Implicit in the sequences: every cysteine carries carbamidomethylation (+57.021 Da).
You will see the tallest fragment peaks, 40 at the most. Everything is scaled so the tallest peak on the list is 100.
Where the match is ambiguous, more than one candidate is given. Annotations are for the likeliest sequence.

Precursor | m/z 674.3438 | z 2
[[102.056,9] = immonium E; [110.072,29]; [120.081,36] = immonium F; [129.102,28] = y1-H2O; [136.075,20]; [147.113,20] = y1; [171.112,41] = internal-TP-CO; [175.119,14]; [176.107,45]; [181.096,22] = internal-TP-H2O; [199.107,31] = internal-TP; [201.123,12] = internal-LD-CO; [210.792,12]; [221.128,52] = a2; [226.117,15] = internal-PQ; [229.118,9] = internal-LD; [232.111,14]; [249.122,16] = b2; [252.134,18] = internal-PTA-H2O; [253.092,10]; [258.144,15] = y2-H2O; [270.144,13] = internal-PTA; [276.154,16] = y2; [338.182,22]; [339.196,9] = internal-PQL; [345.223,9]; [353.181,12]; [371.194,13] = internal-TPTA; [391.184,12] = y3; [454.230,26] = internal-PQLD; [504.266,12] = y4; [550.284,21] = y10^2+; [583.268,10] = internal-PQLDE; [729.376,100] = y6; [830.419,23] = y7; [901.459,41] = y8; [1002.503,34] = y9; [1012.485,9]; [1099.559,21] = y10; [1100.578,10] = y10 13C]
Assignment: FTPTATPQLDEK
Chance of being right: 0.99
Runners-up: none in contention
Modifications: none
Error: +0.9 ppm
Matched intensity: 78%
Bonds covered: 9 of 11
Observed mass: 1346.673 Da

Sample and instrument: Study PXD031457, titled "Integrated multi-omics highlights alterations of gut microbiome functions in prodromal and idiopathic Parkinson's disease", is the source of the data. Fecal proteins reduced (DTT), alkylated (iodoacetamide), SP3 bead clean-up, trypsin digestion, two peptide elution fractions; nanoLC on Acclaim PepMap C18 coupled via TriVersa NanoMate to Q Exactive HF, full MS 350-1550 m/z at 120,000 resolution, label-free. The sample: organism: human gut metagenome; material: feces. Proteolysis was carried out with trypsin. Acquisition instrument: Q Exactive HF.